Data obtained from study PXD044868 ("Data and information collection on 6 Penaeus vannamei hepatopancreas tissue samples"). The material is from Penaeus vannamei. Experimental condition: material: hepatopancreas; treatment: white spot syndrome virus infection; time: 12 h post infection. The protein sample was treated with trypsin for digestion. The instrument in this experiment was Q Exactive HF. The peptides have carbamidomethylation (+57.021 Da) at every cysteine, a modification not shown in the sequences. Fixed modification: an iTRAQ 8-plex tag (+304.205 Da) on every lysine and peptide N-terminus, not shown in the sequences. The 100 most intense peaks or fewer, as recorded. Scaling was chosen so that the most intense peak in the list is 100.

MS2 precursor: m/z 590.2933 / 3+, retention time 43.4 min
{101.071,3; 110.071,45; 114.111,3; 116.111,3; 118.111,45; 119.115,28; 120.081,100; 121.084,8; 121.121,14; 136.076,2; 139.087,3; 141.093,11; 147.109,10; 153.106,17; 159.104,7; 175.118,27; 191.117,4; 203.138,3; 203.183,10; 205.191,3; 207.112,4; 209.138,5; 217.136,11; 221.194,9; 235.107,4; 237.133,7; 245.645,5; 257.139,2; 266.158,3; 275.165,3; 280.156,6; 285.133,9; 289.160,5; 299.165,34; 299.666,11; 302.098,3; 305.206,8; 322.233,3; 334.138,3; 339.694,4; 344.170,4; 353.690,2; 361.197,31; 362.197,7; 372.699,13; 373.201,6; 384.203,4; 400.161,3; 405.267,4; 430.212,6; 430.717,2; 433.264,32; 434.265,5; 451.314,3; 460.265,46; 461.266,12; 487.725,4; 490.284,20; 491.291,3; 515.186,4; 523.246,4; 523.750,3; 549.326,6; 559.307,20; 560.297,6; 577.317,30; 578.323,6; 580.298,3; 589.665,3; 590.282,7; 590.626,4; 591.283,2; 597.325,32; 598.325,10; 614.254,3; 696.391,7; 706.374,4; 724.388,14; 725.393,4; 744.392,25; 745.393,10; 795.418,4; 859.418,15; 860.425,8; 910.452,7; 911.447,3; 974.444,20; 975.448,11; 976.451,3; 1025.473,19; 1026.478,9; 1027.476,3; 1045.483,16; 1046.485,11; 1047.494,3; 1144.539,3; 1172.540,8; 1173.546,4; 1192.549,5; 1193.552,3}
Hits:
- QGSFADDFHVWR: high, 99%
PTMs: only the fixed ones | Calculated mass: 1767.8636 Da | Backbone bonds with an ion: 11 of 11
Identified fragments:
101.07: Imm-Q
110.07: Imm-H
114.11: tag reporter
116.11: tag reporter
118.11: tag reporter
119.12: tag reporter
121.12: tag reporter
175.12: y1+
207.11: int SF-CO
209.14: int HV-CO
235.11: int SF
237.13: int HV
257.14: int FH-CO
285.13: int FH
299.17: y4++
299.67: y4++ M+1
302.10: int ADD
334.14: int FAD
344.17: y2-NH3+
361.20: y2+
362.20: y2+ M+1
372.70: y5++
373.20: y5++ M+1
384.20: int FHV
400.16: int DFH
430.21: y6++
430.72: y6++ M+1
433.26: b1+
434.27: b1+ M+1
460.27: y3+
461.27: y3+ M+1
487.73: y7++
490.28: b2+
491.29: b2+ M+1
515.19: int DDFH
523.25: y8++
523.75: y8++ M+1
549.33: a3+
559.31: b3-H2O+
560.30: b3-NH3+
577.32: b3+
578.32: b3+ M+1
580.30: y4-NH3+
597.33: y4+
598.33: y4+ M+1
696.39: a4+
706.37: b4-H2O+
724.39: b4+
725.39: b4+ M+1
744.39: y5+
745.39: y5+ M+1
795.42: b5+
859.42: y6+
860.43: y6+ M+1
910.45: b6+
911.45: b6+ M+1
974.44: y7+
975.45: y7+ M+1
976.45: y7+ M+2
1025.47: b7+
1026.48: b7+ M+1
1027.48: b7+ M+2
1045.48: y8+
1046.49: y8+ M+1
1047.49: y8+ M+2
1172.54: b8+
1173.55: b8+ M+1
1192.55: y9+
1193.55: y9+ M+1